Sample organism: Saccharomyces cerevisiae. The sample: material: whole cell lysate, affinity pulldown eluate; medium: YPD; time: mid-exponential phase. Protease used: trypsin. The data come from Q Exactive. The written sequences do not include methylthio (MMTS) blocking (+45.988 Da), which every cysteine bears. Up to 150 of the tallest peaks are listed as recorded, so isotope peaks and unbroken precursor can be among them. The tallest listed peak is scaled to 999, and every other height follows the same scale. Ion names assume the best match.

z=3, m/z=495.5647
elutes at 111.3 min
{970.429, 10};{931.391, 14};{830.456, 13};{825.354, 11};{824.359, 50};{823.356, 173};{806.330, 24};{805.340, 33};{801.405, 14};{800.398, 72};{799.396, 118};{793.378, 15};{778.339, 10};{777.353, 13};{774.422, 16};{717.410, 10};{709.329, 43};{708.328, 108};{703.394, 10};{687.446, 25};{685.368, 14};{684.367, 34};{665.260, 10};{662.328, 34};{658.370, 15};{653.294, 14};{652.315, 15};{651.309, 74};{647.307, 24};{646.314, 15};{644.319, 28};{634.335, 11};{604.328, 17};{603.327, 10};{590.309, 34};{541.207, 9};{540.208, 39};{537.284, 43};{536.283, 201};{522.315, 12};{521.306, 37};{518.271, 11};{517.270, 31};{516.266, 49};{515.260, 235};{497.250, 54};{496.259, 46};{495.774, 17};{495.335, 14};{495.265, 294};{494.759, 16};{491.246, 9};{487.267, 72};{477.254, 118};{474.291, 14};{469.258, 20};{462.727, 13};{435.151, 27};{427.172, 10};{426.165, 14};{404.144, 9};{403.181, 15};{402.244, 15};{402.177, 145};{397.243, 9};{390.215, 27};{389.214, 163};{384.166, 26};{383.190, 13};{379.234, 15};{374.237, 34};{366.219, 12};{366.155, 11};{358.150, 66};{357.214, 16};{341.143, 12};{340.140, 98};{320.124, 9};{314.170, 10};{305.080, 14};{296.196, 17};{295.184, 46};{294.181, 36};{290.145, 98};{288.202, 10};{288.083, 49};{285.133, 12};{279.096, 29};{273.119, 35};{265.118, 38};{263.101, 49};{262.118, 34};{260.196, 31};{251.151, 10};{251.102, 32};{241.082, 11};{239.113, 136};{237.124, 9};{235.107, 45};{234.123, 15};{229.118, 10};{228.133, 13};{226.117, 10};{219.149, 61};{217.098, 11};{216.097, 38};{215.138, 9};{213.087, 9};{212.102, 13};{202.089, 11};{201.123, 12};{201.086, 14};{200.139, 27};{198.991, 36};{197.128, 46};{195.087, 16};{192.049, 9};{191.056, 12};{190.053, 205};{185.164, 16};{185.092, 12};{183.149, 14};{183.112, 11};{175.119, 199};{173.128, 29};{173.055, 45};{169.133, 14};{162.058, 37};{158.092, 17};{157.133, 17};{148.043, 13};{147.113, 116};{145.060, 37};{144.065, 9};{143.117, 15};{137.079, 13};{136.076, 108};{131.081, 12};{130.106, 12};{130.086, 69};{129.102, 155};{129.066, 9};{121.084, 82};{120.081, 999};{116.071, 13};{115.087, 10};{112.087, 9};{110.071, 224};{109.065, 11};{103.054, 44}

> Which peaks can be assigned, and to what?
110.071 [H immonium] | 112.087 [R-NH3 immonium] | 120.081 [F immonium] | 121.084 [F immonium+i] | 136.076 [Y immonium] | 137.079 [Y immonium+i] | 145.060 [internal N(deam)G-CO] | 158.092 [y1-NH3] | 173.055 [internal N(deam)G] | 175.119 [y1] | 235.107 [internal FN(deam)-CO] | 237.124 [internal TY-CO] | 239.113 [b2] | 263.101 [internal FN(deam)] | 265.118 [internal TY] | 273.119 [y2-NH3] | 288.083 [internal N(deam)GD] | 290.145 [y2] | 320.124 [internal FN(deam)G] | 384.166 [b3-H2O] | 389.214 [y3] | 390.215 [y3+i] | 402.177 [b3] | 403.181 [b3+i] | 435.151 [internal FN(deam)GD] | 487.267 [a4] | 497.250 [b4-H2O] | 515.260 [b4] | 516.266 [b4+i] | 517.270 [b4+2i] | 518.271 [y4-H2O] | 536.283 [y4] | 537.284 [y4+i] | 634.335 [a5] | 644.319 [b5-H2O] | 651.309 [y5] | 652.315 [y5+i] | 662.328 [b5] | 708.328 [y6] | 709.329 [y6+i] | 777.353 [b6] | 805.340 [y7-H2O] | 806.330 [y7-NH3] | 823.356 [y7] | 824.359 [y7+i] | 931.391 [b8-H2O] | 970.429 [y8]

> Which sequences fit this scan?
HTYLFN(deam)GDFVDR (very strong)

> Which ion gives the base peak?
m/z 120.081 is due to F immonium, that is, the immonium ion of phenylalanine.

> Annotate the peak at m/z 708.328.
m/z: 708.328 | Ion: y6 | Description: the last 6 residues (GDFVDR), charge 1+

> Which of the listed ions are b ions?
b2, b3, b4, b5 and b6.